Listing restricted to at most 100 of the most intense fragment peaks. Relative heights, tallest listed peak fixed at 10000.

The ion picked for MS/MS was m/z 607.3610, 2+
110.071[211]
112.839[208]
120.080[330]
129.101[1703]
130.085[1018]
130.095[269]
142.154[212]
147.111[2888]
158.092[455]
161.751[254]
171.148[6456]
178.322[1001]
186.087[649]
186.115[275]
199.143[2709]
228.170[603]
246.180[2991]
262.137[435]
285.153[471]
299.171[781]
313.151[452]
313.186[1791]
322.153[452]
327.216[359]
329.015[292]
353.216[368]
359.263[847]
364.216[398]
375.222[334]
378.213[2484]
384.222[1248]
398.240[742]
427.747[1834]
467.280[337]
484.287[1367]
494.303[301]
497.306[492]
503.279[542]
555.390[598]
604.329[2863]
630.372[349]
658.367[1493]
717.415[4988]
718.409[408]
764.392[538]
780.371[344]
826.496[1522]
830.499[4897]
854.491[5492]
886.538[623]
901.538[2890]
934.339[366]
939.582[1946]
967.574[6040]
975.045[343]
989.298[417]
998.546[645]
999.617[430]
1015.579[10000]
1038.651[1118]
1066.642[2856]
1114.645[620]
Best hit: VVNALLTQLDK
Certainty: 99%
Also possible: nothing close
PTMs: none; Calculated monoisotopic mass: 1212.7078 Da; Matched intensity: 55%; Bond coverage: 10 of 10; Residues the ladder does not order: none
What each peak is: y9 1015.579 | a2 171.148 | y6 717.415 | y7 830.499 | y8 901.538 | y1 147.111 | y5 604.329 | b2 199.143 | b3 313.186 | y1-H2O 129.101 | b4 384.222 | y1-NH3 130.085 | int NAL 299.171 | int VNAL 398.240 | int NA 186.087 | y9-NH3 998.546 | y10 1114.645 | y4 503.279 | b5 497.306 | int VNA 285.153 | int NA-CO 158.092 | y2 262.137 | y3 375.222
Further peaks fit a co-eluting peptide: GRLPSFPVIVK, 2+, precursor 606.88. Ions: y2 246.180 | b3 327.216 | y3 359.263 | b6 658.367 | b8 854.491 | y8 886.538 | b9 967.574 | y9 999.617 | b10 1066.642

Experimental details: Species in the dataset: Yarrowia lipolytica and Rhodotorula toruloides. The sample: strain: IFO0880; material: cells; method: label-free data-dependent acquisition, Orbitrap Fusion Lumos. The proteins had been digested by trypsin. Precursors were fragmented using HCD.